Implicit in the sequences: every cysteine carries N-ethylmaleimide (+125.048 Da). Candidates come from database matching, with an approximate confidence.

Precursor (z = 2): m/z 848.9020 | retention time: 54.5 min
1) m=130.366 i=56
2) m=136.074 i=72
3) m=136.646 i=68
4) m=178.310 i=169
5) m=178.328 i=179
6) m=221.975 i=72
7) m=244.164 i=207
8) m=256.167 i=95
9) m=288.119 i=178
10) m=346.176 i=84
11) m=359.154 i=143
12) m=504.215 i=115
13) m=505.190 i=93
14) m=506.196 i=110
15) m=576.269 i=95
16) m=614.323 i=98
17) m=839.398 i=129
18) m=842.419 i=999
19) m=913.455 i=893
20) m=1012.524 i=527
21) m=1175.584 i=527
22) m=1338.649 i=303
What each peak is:
- 614.323: y5
- 842.419: y7 +PM
- 913.455: y8 +A
- 1012.524: y9 +V
- 1175.584: y10 +Y
- 1338.649: y11 +Y
- 288.119: b3 +TEG
- 359.154: b4 +A
- 136.074: imm. Y
Proposed sequence: TEGAYYVAPMPENVR
Match probability: 0.99
Mods: none
Precursor error: -1.9 ppm
Explained intensity: 72%
Backbone bonds with an ion: 7 of 14
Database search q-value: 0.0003
Observed mass: 1695.789 Da
Residues the ladder does not order: T1-G3, P9-M10, P11-R15

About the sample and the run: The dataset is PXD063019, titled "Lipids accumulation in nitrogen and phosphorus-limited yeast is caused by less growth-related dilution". The study's record names Yarrowia lipolytica and Rhodotorula toruloides. Recorded for this sample: strain: IFO0880; material: cells; method: label-free data-dependent acquisition, Orbitrap Fusion Lumos. The peptides result from digestion with trypsin. Fragmentation mode: HCD.